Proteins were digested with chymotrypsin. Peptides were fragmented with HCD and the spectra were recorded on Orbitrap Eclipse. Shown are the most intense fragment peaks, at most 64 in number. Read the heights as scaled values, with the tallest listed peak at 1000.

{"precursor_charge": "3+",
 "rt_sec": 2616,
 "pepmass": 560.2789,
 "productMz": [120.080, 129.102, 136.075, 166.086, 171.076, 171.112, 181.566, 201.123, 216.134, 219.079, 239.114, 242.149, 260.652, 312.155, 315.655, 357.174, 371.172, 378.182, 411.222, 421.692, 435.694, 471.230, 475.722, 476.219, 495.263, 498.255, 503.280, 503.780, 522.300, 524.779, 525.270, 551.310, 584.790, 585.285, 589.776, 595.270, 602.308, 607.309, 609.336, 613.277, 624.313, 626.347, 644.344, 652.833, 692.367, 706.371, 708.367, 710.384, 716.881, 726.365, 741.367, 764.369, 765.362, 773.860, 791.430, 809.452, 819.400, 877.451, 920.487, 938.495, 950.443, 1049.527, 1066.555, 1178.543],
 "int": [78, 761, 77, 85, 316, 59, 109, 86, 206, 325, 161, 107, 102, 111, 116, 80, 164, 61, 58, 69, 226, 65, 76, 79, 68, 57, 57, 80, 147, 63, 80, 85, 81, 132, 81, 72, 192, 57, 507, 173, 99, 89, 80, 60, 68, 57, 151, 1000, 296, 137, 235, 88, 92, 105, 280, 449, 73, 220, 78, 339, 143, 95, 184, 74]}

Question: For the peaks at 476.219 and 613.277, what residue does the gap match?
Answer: The observed gap, 137.058, agrees with the residue mass of histidine (H), 137.059.

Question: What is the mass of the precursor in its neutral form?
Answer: (m/z − 1.00728) × 3 = 1677.815 Da.

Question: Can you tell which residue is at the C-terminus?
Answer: Phenylalanine (F)

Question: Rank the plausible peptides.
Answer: DMKTHQEVTSSRLF
Confidence: 0.99

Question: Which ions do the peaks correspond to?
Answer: imm(F) = 120.080; y1 = 166.086; internal-VT = 201.123; a2 = 219.079; internal-TH = 239.114; internal-QEV = 357.174; b6++ = 371.172; b7++ = 435.694; b4 = 476.219; y4 = 522.300; y9-H2O++ = 524.779; y9-NH3++ = 525.270; a5 = 585.285; b5-H2O = 595.270; y10++ = 602.308; y5 = 609.336; b5 = 613.277; y11++ = 652.833; y6-H2O = 692.367; y12-NH3++ = 708.367; y6 = 710.384; y12++ = 716.881; y7 = 809.452; y8-H2O = 920.487; y8 = 938.495; y9-NH3 = 1049.527; y9 = 1066.555

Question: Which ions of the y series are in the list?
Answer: y1, y4, y5, y6, y7, y8, y9, y10, y11 and y12.

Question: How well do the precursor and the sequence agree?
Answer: The theoretical value, m/z 560.2788, yields a relative error of +0.2 ppm.

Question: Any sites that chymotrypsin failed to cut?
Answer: 1, C-terminal to L13.

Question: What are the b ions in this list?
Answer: b4, b5, b6 and b7.